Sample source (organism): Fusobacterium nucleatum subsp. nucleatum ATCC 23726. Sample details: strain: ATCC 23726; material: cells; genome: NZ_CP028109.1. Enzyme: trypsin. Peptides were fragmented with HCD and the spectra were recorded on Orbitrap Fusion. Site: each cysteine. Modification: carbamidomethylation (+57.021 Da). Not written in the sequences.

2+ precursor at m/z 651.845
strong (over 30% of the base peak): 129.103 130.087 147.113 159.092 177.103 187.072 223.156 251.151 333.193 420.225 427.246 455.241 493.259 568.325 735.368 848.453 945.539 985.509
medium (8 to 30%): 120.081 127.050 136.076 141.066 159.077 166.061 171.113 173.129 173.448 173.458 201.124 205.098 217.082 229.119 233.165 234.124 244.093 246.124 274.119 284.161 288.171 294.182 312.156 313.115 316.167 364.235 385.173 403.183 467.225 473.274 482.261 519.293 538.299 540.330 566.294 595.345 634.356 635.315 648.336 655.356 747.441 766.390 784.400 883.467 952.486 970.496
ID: GFIHISEVSWK
Conf.: high
Modified residues: none | Formula: C62H91N15O16 | Calculated monoisotopic mass: 1301.6768 Da | Explained intensity: 77% | Bonds covered: 9 of 10 | Source protein: 4-hydroxy-3-methylbut-2-enyl diphosphate reductase (ispH, Q8RI52) | Location: 501-511 | Precursor neutral mass: 1301.675 Da | Stretches of unproven order: G1-F2
Annotated peaks: imm. F (120.081); y1-18 (129.103); y1-17 (130.087); y1 (147.113); imm. W (159.092); int(IS-28) (173.129); a2 (177.103); int(IS) (201.124); b2 (205.098); int(SE) (217.082); int(IH-28) (223.156); int(EV) (229.119); int(SW-28) (246.124); int(IH) (251.151); int(SW) (274.119); y2-17 (316.167); y2 (333.193); int(IHI) (364.235); int(SEVS) (403.183); y3 (420.225); a4 (427.246); b4 (455.241); int(HISE) (467.225); y8^2+ (493.259); y4 (519.293); a5 (540.330); b5 (568.325); y5 (648.336); b6 (655.356); y6 (735.368); b7-18 (766.390); b7 (784.400); y7 (848.453); b8 (883.467); b9-18 (952.486); b9 (970.496); y8 (985.509)
Another precursor seems to contribute: GEGNPTLSTLWK [z=2] - b2 (187.072); b3 (244.093); y5 (634.356); y6 (747.441); y8 (945.539)